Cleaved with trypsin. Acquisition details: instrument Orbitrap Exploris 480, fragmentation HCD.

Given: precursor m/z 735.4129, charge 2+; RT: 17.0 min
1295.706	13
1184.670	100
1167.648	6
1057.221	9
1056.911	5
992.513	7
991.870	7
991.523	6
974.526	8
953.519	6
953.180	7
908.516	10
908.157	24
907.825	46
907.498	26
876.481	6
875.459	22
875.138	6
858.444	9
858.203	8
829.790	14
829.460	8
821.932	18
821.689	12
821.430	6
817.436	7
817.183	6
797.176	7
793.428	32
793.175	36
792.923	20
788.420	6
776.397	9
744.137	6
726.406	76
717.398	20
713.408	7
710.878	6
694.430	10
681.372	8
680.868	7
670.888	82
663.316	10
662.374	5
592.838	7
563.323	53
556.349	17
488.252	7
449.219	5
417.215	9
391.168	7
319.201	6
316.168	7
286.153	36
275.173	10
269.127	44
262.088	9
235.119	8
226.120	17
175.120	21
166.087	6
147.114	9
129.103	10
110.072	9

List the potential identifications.
ERPLVVLTSNGER (confidence 0.99)

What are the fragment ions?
{"175.12": "y1+", "269.13": "b2-NH3+", "286.15": "b2+", "592.84": "y11++", "662.37": "y12-NH3++", "663.32": "y6+", "670.89": "y12++", "694.43": "b6+", "726.41": "parent-H2O++", "776.40": "y7+", "858.44": "y8-NH3+", "875.46": "y8+", "974.53": "y9+", "1167.65": "y11-NH3+", "1184.67": "y11+", "1295.71": "b12+"}

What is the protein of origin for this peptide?
ATPase associated with various cellular activities AAA 5 (DEACI_0222, A0A8S0X701), residues 161 to 173.

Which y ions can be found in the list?
y1, y6, y7, y8, y9, y11 and y12.